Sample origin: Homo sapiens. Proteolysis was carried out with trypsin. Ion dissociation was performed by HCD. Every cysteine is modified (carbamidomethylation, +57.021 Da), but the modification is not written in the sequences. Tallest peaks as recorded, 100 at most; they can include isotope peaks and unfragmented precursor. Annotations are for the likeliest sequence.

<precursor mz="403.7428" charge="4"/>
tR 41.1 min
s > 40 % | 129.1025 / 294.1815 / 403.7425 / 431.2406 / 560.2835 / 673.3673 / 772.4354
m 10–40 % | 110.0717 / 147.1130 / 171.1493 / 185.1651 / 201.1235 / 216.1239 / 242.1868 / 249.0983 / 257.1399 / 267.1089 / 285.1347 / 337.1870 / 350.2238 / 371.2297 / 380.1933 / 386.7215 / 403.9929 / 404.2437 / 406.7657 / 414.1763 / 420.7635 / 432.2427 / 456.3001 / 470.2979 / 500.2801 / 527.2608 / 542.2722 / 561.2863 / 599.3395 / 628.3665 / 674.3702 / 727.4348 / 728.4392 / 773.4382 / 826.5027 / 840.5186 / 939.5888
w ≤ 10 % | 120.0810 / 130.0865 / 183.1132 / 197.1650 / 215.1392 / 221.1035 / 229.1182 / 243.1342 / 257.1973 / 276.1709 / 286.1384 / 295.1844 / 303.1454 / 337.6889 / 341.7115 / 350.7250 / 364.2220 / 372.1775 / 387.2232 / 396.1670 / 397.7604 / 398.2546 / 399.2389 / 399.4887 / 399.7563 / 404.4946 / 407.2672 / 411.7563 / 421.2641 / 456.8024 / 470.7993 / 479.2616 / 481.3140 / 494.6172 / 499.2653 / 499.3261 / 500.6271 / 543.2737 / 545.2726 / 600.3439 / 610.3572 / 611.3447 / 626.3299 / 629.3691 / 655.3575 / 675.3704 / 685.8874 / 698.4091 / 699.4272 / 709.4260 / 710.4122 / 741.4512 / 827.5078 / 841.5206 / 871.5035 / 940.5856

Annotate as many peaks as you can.
y1 at 147.1130, y2 at 294.1815, y3 at 431.2406, y3(2+) at 216.1239, y4 at 560.2835, y5 at 673.3673, y5(2+) at 337.1870, y6 at 772.4354, y6(2+) at 386.7215, y7 at 871.5035, y11(2+) at 685.8874, b2 at 242.1868, b6 at 741.4512, b6(2+) at 371.2297, b7 at 840.5186, b7(2+) at 420.7635, b8 at 939.5888, b8(2+) at 470.2979, y1-18 at 129.1025, y1-17 at 130.0865, y2-18 at 276.1709, y4-18 at 542.2722, y5-18 at 655.3575, b7-18(2+) at 411.7563, precursor-18(4+) at 399.2389, precursor-17(4+) at 399.4887, precursor(4+) at 403.7425, internal-EV-28 at 201.1235, internal-LE-28 at 215.1392, internal-EV at 229.1182, internal-LE at 243.1342, internal-EH-18 at 249.0983, internal-HF-28 at 257.1399, internal-KK at 257.1973, internal-EH at 267.1089, internal-HF at 285.1347, internal-LEE at 372.1775, internal-IEH at 380.1933, internal-EHF-18 at 396.1670, internal-EHF at 414.1763, internal-VIEH at 479.2616, internal-KKLE at 499.3261, internal-IEHF at 527.2608, Imm-H at 110.0717, Imm-F at 120.0810, internal-HF 13C at 286.1384, y2 13C at 295.1844, y5(2+) 13C at 337.6889, y6(2+) 13C at 387.2232, precursor(4+) 13C at 403.9929, precursor(4+) 13C2 at 404.2437, precursor(4+) 13C3 at 404.4946, b7(2+) 13C at 421.2641, y3 13C at 432.2427, b8(2+) 13C at 470.7993, y4-18 13C at 543.2737, y4 13C at 561.2863, y5 13C at 674.3702, y5 13C2 at 675.3704, y6 13C at 773.4382, b7 13C at 841.5206, b8 13C at 940.5856

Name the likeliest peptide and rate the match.
LKKLEEVVIEHFK
Assignment confidence: 0.98
Not ruled out: none

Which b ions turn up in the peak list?
b2, b6, b7 and b8.

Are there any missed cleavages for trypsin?
Yes, 2; the enzyme did not cut after K2 and K3.

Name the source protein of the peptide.
Fanconi anemia group M protein (FANCM, Q8IYD8), residues 450 to 462.

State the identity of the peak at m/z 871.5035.
The peak at m/z 871.5035 is the ion y7, which here means the last 7 residues (VVIEHFK), charge 1+.